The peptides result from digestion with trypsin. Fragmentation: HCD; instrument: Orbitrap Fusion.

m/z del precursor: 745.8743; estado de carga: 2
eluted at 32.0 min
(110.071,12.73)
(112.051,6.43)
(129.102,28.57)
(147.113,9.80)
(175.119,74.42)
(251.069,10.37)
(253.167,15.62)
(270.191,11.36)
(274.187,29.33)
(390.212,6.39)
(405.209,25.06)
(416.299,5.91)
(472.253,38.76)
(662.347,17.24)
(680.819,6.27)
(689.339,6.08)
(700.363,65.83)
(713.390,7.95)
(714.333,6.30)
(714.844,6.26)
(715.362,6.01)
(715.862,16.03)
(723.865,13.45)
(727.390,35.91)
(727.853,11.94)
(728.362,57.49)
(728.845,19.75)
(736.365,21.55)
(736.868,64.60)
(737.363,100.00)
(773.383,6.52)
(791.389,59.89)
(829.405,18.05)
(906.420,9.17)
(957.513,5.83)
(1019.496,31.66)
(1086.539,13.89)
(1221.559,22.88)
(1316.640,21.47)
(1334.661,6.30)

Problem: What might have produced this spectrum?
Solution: LRSDLDEKETER
Reliability: firm, 99%

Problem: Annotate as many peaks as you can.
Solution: {"175.119": "y1", "253.167": "b2-NH3", "270.191": "b2", "405.209": "y3", "472.253": "b4", "662.347": "y5", "680.819": "y11-NH3^2", "689.339": "y11^2", "700.363": "b6", "736.868": "p-H2O^2", "737.363": "p-NH3^2", "773.383": "y6-H2O", "791.389": "y6", "829.405": "b7", "906.420": "y7", "957.513": "b8", "1019.496": "y8", "1086.539": "b9", "1221.559": "y10", "1316.640": "b11"}

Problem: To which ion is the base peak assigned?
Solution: The peak at m/z 737.363 is p-NH3^2: the whole peptide after loss of ammonia.

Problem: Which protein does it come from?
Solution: Cytospin-A (SPECC1L, Q69YQ0), residues 672 to 683.

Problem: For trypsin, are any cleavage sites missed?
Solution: n = 2; after R2 and K8.

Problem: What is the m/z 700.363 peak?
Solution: That's b6 at m/z 700.363, in other words the first 6 residues (LRSDLD), charge 1+.